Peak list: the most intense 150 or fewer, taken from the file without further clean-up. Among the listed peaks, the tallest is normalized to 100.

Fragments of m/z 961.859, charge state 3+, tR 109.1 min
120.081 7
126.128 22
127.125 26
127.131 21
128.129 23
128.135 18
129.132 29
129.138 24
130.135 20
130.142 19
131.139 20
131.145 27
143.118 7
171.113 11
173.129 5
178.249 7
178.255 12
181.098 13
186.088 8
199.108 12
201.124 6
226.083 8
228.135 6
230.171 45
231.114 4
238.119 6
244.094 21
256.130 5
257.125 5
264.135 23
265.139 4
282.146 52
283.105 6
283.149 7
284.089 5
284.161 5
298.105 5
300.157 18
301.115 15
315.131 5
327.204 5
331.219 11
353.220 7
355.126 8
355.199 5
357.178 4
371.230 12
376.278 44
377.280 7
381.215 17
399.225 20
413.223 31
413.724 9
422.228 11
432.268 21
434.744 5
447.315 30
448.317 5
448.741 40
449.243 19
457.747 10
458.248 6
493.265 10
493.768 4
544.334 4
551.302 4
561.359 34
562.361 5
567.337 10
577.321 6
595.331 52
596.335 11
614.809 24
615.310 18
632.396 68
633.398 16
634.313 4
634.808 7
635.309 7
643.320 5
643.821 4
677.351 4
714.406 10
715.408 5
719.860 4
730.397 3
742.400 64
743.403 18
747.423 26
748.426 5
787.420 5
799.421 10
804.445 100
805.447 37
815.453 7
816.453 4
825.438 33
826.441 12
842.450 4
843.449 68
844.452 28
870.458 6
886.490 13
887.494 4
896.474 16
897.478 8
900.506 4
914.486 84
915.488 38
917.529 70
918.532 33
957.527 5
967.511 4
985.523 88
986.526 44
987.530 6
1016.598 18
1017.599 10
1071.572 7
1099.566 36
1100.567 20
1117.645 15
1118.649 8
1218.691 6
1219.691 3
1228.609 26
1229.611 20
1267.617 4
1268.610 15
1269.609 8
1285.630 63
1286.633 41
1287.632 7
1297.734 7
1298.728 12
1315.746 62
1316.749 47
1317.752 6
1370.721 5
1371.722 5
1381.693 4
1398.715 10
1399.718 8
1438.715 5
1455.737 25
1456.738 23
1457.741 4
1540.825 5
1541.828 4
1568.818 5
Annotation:
376.278 y(1) +K[+229.1629]
447.315 y(2) +A
561.359 y(3) +N
632.396 y(4) +A
747.423 y(5) +D
804.445 y(6) +G
917.529 y(7) +I
1016.598 y(8) +V
1117.645 y(9) +T
1218.691 y(10) +T
1315.746 y(11) +P
331.219 b(1) +[+229.1629]-T
432.268 b(2) +T
595.331 b(3) +Y
742.400 b(4) +F
843.449 b(5) +T
914.486 b(6) +A
985.523 b(7) +A
1099.566 b(8) +N
1228.609 b(9) +E
1285.630 b(10) +G
1398.715 b(11) +I
1455.737 b(12) +G
1568.818 b(13) +L
544.334 y(3)-NH3
730.397 y(5)-NH3
787.420 y(6)-NH3
900.506 y(7)-NH3
1297.734 y(11)-H2O
1298.728 y(11)-NH3
577.321 b(3)-H2O
825.438 b(5)-H2O
896.474 b(6)-H2O
967.511 b(7)-H2O
1267.617 b(10)-H2O
1268.610 b(10)-NH3
1381.693 b(11)-NH3
1438.715 b(12)-NH3
567.337 a(3)
714.406 a(4)
815.453 a(5)
886.490 a(6)
957.527 a(7)
1071.572 a(8)
1370.721 a(11)
1540.825 a(13)
143.118 int GI-CO
171.113 int GI
173.129 int TV-CO
181.098 int PT-H2O
186.088 int AN
199.108 int PT
201.124 int TV
226.083 int NE-H2O
228.135 int GIG
244.094 int NE
257.125 int AAN
282.146 int EGI-H2O
283.105 int NEG-H2O
300.157 int EGI
301.115 int NEG
315.131 int ANE
357.178 int EGIG
371.230 int TVIG
399.225 int PTTV
120.081 Imm-F
230.171 tag ion
126.128 tag reporter
127.125 tag reporter
127.131 tag reporter
128.129 tag reporter
128.135 tag reporter
129.132 tag reporter
129.138 tag reporter
130.135 tag reporter
130.142 tag reporter
131.139 tag reporter
131.145 tag reporter
283.149 int EGI-H2O isotope
377.280 y(1) isotope
448.317 y(2) isotope
562.361 y(3) isotope
596.335 b(3) isotope
633.398 y(4) isotope
715.408 a(4) isotope
743.403 b(4) isotope
748.426 y(5) isotope
805.447 y(6) isotope
816.453 a(5) isotope
826.441 b(5)-H2O isotope
844.452 b(5) isotope
887.494 a(6) isotope
897.478 b(6)-H2O isotope
915.488 b(6) isotope
918.532 y(7) isotope
986.526 b(7) isotope
987.530 b(7) 2nd isotope
1017.599 y(8) isotope
1100.567 b(8) isotope
1118.649 y(9) isotope
1219.691 y(10) isotope
1229.611 b(9) isotope
1269.609 b(10)-NH3 isotope
1286.633 b(10) isotope
1287.632 b(10) 2nd isotope
1316.749 y(11) isotope
1317.752 y(11) 2nd isotope
1371.722 a(11) isotope
1399.718 b(11) isotope
1456.738 b(12) isotope
1457.741 b(12) 2nd isotope
1541.828 a(13) isotope
Rank 1: [+229.1629]-TTYFTAANEGIGLPTTVIGDANAK[+229.1629], 99%
Cleavages seen: 23 of 23 | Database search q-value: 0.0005 | Taxon: Desulfitobacterium hafniense | Measured neutral mass: 2882.555 Da | Order taken from the database: none

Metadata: Source organism: Desulfitobacterium hafniense DCB-2. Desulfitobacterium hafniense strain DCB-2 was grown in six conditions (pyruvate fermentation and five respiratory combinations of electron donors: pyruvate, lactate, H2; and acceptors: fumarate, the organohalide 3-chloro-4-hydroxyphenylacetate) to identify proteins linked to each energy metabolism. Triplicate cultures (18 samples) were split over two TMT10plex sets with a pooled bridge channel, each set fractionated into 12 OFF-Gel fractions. Recorded for this sample: strain: DCB-2; material: cells; extract: OFF-Gel peptide fraction; fraction: 02. Proteins were cut into peptides with trypsin. Instrument: Orbitrap Fusion Lumos; fragmentation: HCD.